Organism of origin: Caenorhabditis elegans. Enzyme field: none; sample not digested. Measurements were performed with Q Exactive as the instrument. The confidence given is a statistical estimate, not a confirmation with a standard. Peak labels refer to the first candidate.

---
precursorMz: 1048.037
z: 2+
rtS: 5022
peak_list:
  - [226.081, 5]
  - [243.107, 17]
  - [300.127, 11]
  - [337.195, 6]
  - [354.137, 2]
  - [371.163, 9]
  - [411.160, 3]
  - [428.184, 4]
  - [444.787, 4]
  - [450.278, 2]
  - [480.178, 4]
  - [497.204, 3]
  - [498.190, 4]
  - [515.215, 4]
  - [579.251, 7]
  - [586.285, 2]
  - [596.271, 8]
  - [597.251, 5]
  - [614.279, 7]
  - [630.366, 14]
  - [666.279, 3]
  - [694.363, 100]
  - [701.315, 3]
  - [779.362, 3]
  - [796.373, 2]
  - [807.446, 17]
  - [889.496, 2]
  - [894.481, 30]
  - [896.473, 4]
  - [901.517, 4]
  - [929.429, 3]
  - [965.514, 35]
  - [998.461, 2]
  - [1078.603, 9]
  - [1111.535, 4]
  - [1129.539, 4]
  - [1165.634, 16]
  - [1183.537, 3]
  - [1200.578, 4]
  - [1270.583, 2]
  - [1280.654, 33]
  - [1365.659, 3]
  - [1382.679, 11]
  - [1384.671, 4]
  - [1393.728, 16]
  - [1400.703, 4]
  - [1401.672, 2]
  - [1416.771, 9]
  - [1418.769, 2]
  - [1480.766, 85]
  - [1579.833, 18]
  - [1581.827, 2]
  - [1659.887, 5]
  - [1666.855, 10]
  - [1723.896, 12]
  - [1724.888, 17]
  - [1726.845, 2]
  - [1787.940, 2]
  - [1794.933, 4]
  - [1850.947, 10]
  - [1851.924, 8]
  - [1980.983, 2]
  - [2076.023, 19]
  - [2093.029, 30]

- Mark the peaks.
  y16+: 1724.888
y19+: 1980.983
b2+: 243.107
b3+: 300.127
b4+: 371.163
b5+: 428.184
b6+: 515.215
b7+: 614.279
b8+: 701.315
b10+: 929.429
b12+: 1129.539
b13+: 1200.578
b15+: 1400.703
b2-NH3+: 226.081
b4-NH3+: 354.137
b5-NH3+: 411.160
b6-H2O+: 497.204
b6-NH3+: 498.190
b7-H2O+: 596.271
b7-NH3+: 597.251
b11-H2O+: 998.461
b12-H2O+: 1111.535
b13-NH3+: 1183.537
b14-NH3+: 1270.583
b15-H2O+: 1382.679

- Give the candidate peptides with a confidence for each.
  NQGAGSVSLDSLASLPM(+15.99)LRY
P(correct): 0.90
Other contenders: n/a

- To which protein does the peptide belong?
  Neuropeptide-Like Protein (nlp-53, Q9XXJ3), residues 55 to 74.

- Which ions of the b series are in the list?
  b2, b3, b4, b5, b6, b7, b8, b10, b12, b13 and b15.

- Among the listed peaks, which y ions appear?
  y16 and y19.

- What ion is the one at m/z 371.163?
  The annotation at m/z 371.163 is b4+, which stands for the first 4 residues (NQGA), charge 1+.